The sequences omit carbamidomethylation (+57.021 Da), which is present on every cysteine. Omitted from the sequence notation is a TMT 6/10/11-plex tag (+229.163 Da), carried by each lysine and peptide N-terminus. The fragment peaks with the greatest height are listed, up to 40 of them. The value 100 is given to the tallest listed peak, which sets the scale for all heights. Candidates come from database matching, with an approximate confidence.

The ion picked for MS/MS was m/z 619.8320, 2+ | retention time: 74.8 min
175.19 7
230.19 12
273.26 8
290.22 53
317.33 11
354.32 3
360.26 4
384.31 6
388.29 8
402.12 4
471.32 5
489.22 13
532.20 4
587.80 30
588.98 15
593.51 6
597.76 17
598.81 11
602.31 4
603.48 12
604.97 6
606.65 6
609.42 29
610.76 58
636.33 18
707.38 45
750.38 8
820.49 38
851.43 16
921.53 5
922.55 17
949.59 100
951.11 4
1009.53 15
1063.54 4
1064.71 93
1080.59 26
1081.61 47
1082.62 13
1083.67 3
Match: SATFALEDR
Estimated confidence: very strong
Formula: C51[13C]4H88N13[15N]O18
Cleavages seen: 8 of 8
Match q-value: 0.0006
Protein's organism: Paratrimastix pyriformis
Precursor neutral mass: 1237.649 Da
Termini: one end was not made by the enzyme
Order not shown by the fragments: none
Annotation:
y1+ 175.19
y2+ 290.22
y4+ 532.20
y5+ 603.48
y6+ 750.38
y7+ 851.43
y8+ 922.55
b1+ 317.33
b2+ 388.29
b3+ 489.22
b4+ 636.33
b5+ 707.38
b6+ 820.49
b7+ 949.59
b8+ 1064.71
y2-NH3+ 273.26
y3-NH3+ 402.12
b3-H2O+ 471.32
a2+ 360.26
a7+ 921.53
prec-H2O++ 610.76

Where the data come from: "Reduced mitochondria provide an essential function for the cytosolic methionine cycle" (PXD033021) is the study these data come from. Sample species: Paratrimastix pyriformis. The sample: material: cells; tmt channels: differential centrifugation subcellular fractions (LOPIT). The sample was digested using trypsin. Measured on Orbitrap Fusion (CID). Fragment masses are of low resolution, good to about 0.5 m/z.